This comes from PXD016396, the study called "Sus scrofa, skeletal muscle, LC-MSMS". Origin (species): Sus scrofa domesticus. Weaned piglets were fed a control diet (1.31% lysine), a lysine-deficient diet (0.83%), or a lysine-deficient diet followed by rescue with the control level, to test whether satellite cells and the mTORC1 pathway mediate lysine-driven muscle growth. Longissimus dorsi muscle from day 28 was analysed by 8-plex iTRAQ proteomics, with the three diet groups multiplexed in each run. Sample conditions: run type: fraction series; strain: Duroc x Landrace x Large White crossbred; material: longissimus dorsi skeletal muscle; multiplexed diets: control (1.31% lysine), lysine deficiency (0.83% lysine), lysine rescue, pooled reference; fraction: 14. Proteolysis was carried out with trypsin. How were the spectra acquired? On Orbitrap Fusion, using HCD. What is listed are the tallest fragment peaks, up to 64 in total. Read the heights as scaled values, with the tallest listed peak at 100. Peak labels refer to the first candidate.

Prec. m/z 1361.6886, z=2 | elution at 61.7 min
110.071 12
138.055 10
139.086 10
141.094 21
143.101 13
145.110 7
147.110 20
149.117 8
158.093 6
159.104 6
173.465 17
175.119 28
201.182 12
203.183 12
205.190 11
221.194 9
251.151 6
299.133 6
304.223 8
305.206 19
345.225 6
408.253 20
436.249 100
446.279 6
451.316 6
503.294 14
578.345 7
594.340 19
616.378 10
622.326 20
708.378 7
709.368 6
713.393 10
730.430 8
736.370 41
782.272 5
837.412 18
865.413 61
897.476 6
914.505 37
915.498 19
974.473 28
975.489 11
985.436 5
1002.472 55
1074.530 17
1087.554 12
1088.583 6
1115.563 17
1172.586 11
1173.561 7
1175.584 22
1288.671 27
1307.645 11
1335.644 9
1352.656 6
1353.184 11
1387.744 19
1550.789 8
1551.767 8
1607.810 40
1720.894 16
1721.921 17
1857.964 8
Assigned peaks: imm(H) (110.07), y1-NH3 (158.09), y1 (175.12), int HL (251.15), int PSN (299.13), y3 (345.23), a1 (408.25), b1 (436.25), y4 (446.28), y5 (503.29), a2 (594.34), y6 (616.38), b2 (622.33), a3 (708.38), y7-NH3 (713.39), y7 (730.43), b3 (736.37), b4 (865.41), y9-NH3 (897.48), y9 (914.51), b5-NH3 (985.44), b5 (1002.47), y10 (1074.53), b6 (1115.56), b7 (1172.59), y11 (1175.58), y12 (1288.67), a8 (1307.65), b8 (1335.64), precursor-NH3 2+ (1353.18), y13 (1387.74), y14 (1550.79), y15 (1607.81), y16 (1720.89), y17 (1857.96)
Candidates, best first:
1. (itraq8)-MWNEHLGYVLTC(cam)PSNLGTGLR (almost certain, 99%)
Modifications: an iTRAQ 8-plex tag on the N-terminus and carbamidomethylation on C12
Calculated monoisotopic mass: 2721.3674 Da
Precursor mass error: -1.7 ppm
Cleavages seen: 18 of 20
Termini: one end was not made by the enzyme
Residues the ladder does not order: P13-S14, G19-L20